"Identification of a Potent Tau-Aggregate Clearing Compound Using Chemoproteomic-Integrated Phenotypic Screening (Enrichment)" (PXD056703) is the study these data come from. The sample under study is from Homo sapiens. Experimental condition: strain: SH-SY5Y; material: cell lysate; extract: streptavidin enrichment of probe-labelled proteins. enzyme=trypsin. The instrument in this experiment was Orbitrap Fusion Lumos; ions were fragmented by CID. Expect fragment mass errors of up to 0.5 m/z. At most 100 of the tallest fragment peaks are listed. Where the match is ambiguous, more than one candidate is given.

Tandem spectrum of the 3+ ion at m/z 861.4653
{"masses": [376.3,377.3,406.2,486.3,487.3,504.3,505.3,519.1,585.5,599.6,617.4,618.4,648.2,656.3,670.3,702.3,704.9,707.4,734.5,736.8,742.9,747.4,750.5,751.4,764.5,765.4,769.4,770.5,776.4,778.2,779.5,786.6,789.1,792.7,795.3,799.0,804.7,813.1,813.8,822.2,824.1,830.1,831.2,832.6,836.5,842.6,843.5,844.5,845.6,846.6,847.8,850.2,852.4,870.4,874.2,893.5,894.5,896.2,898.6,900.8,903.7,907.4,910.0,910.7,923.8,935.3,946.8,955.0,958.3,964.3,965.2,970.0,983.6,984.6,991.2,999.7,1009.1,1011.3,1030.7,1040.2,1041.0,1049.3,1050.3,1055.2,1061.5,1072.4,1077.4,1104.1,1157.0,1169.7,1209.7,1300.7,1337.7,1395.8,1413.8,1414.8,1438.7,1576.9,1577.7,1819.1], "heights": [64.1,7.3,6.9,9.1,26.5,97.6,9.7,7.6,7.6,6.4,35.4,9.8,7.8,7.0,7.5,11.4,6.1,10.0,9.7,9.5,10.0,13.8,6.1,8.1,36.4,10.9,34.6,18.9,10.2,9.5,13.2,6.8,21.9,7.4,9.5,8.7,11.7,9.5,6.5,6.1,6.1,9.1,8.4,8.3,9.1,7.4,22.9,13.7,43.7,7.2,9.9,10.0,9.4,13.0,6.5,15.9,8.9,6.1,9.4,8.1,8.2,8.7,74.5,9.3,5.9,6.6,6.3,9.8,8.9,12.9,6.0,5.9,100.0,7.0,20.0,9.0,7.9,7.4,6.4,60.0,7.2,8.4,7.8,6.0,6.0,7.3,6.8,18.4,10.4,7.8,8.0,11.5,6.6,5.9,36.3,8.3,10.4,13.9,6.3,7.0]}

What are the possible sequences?
AVVGEEALTSDDLLYLEFLQK[TMT6plex] (prob. 0.99)

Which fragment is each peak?
376.3 = y1 | 377.3 = y1 13C | 486.3 = y2-H2O | 487.3 = y2-NH3 | 504.3 = y2 | 505.3 = y2 13C | 617.4 = y3 | 618.4 = y3 13C | 656.3 = b7 | 707.4 = b14(2+) | 751.4 = b8-H2O | 764.5 = y4 | 765.4 = y4 13C | 769.4 = b8 | 770.5 = b8 13C | 789.1 = b15(2+) | 836.5 = b16-H2O(2+) | 845.6 = b16(2+) | 852.4 = b9-H2O | 870.4 = b9 | 893.5 = y5 | 894.5 = y5 13C | 898.6 = y13-H2O(2+) | 907.4 = y13(2+) | 910.0 = b17(2+) | 955.0 = y14-H2O(2+) | 964.3 = y14(2+) | 983.6 = b18(2+) | 999.7 = y15(2+) | 1040.2 = b19(2+) | 1055.2 = y16-H2O(2+) | 1104.1 = b20(2+) | 1157.0 = y18(2+) | 1169.7 = y7 | 1300.7 = b13 | 1413.8 = b14 | 1414.8 = b14 13C | 1576.9 = b15 | 1577.7 = b15 13C

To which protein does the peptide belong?
V-type proton ATPase subunit B, brain isoform (ATP6V1B2, P21281), residues 437 to 457.

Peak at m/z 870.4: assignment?
m/z 870.4, ion b9, the first 9 residues (AVVGEEALT), charge 1+.